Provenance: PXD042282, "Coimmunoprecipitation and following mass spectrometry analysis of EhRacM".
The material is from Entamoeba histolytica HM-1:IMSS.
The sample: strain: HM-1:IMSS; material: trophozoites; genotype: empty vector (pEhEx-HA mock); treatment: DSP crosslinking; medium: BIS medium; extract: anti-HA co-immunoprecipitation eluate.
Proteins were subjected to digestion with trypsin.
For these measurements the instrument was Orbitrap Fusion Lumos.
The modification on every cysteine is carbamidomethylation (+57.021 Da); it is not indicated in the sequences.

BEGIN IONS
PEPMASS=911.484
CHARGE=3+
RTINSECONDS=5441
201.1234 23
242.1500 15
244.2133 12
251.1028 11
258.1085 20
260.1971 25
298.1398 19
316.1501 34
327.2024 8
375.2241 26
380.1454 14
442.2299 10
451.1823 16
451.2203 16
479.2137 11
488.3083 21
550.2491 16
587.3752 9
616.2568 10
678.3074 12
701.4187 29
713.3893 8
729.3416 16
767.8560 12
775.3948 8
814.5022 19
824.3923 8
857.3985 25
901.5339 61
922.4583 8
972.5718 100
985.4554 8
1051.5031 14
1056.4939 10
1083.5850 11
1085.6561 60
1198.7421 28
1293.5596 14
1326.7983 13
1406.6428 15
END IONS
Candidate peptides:
* VTDYAQN(deam)GDKEALQLLASLNVLDLK [strong, 85%]
Modified residues: deamidation on N7
Backbone bonds with an ion: 17 of 24
Taxon: Entamoeba histolytica
Order not shown by the fragments: V1-T2, N7-A12, L24-K25
Fragment matches:
  260.1971 y2
  375.2241 y3
  488.3083 y4
  587.3752 y5
  701.4187 y6
  814.5022 y7
  901.5339 y8
  972.5718 y9
  1085.6561 y10
  1198.7421 y11
  1326.7983 y12
  201.1234 b2
  316.1501 b3
  479.2137 b4
  550.2491 b5
  678.3074 b6
  1293.5596 b12
  1406.6428 b13
  767.8560 b14++
  824.3923 b15++
  1083.5850 y20-NH3++
  298.1398 b3-H2O
  451.2203 a4
  242.1500 int. LQ
  327.2024 int. LNV
  380.1454 int. TDY
  442.2299 int. EALQ
  451.1823 int. TDYA